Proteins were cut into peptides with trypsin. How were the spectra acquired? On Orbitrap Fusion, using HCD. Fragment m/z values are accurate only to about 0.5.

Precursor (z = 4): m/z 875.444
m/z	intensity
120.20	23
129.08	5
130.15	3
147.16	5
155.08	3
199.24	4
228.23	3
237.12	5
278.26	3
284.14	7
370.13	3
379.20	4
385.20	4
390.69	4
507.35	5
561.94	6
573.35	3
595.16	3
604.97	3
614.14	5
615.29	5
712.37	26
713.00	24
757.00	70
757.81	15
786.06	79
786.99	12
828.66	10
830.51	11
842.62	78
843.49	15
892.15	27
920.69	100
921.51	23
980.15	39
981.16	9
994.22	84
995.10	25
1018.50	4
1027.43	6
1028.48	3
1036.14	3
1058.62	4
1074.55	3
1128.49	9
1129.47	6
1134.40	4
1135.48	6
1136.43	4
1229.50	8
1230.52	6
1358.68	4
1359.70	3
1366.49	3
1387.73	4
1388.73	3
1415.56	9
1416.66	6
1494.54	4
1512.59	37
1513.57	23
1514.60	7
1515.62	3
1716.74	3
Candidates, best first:
  LRAARPDIQISSDFIVGFPGETTEDFEKTMK: very high, 99%
Modified residues: none
Share of listed intensity explained: 70%
Bond coverage: 15 of 30
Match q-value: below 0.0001
Order not shown by the fragments: L1-D7, I8-D13, G20-E21, E24-E27
Assigned peaks: 120.20 (immonium F) | 129.08 (y1-H2O) | 147.16 (y1) | 278.26 (y2) | 379.20 (y3) | 390.69 (b7++) | 507.35 (y4) | 712.37 (b13++) | 757.00 (y13++) | 786.06 (b14++) | 830.51 (y14++) | 842.62 (b15++) | 892.15 (b16++) | 920.69 (b17++) | 994.22 (b18++) | 1027.43 (y8) | 1028.48 (y8 M+1) | 1128.49 (y9) | 1129.47 (y9 M+1) | 1135.48 (b21++) | 1229.50 (y10) | 1230.52 (y10 M+1) | 1415.56 (y12) | 1416.66 (y12 M+1) | 1494.54 (y13-H2O) | 1512.59 (y13) | 1513.57 (y13 M+1) | 1716.74 (y15)